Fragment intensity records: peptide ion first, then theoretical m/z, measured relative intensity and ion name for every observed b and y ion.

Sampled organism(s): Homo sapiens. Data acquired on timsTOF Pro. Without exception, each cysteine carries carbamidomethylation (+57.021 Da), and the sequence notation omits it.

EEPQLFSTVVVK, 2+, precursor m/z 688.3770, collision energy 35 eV
444.318, 71.88 y4
484.204, 100.00 b4
597.288, 84.38 b5
779.466, 75.00 y7
892.550, 100.00 y8
1020.609, 62.50 y9
1117.662, 30.20 y10
1229.641, 80.22 b11

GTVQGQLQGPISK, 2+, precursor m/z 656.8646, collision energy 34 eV
386.203, 60.30 b4
444.282, 71.34 y4
501.303, 90.43 y5
629.362, 100.00 y6
742.446, 58.11 y7
870.504, 60.30 y8
927.526, 71.34 y9
1055.584, 38.96 y10

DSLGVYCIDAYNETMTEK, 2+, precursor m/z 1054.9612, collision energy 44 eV
276.155, 41.67 y2
373.172, 100.00 b4
377.203, 67.48 y3
609.291, 79.15 y5
1015.440, 71.68 y8
1086.477, 64.99 y9
1201.504, 39.99 y10
1474.619, 91.65 y12

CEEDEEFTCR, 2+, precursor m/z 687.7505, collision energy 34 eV
335.150, 48.85 y2
419.123, 32.06 b3
436.197, 48.10 y3
534.150, 43.51 b4
583.266, 88.53 y4
663.193, 74.80 b5
712.308, 69.48 y5
841.351, 58.79 y6
956.378, 100.00 y7
1085.420, 64.89 y8
1214.463, 39.70 y9

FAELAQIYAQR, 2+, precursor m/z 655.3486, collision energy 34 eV
219.113, 18.69 b2
348.155, 23.23 b3
374.215, 47.49 y3
461.239, 58.59 b4
532.277, 41.41 b5
537.278, 78.03 y4
650.362, 100.00 y5
660.335, 28.03 b6
773.419, 19.70 b7
778.421, 57.81 y6
849.458, 95.95 y7
962.542, 35.11 y8
1091.584, 30.05 y9
1162.621, 10.35 y10

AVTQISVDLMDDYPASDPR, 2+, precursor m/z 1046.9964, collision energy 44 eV
513.303, 38.18 b5
545.268, 100.00 y5
642.321, 11.82 y6
699.404, 60.01 b7
805.384, 58.20 y7
814.430, 55.47 b8
920.411, 78.17 y8
927.515, 79.98 b9
1035.438, 19.09 y9
1279.562, 64.55 y11
1288.609, 16.37 b12
1394.589, 58.20 y12
1451.672, 39.99 b13
1493.658, 28.17 y13
1580.690, 10.00 y14

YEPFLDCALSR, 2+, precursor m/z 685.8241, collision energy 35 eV
375.235, 58.50 y3
446.272, 42.14 y4
606.303, 100.00 y5
721.330, 42.14 y6
765.345, 57.23 b6
834.414, 52.83 y7
981.482, 45.92 y8
1078.535, 36.47 y9

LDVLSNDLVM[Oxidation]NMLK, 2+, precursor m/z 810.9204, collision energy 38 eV
328.187, 100.00 b3
391.237, 50.73 y3
652.316, 57.37 y5
751.384, 74.27 y6
757.373, 51.46 b7
864.468, 77.93 y7
969.525, 66.89 b9
979.495, 55.86 y8
1093.538, 66.16 y9
1116.561, 30.88 b10
1180.570, 61.04 y10
1293.654, 69.87 y11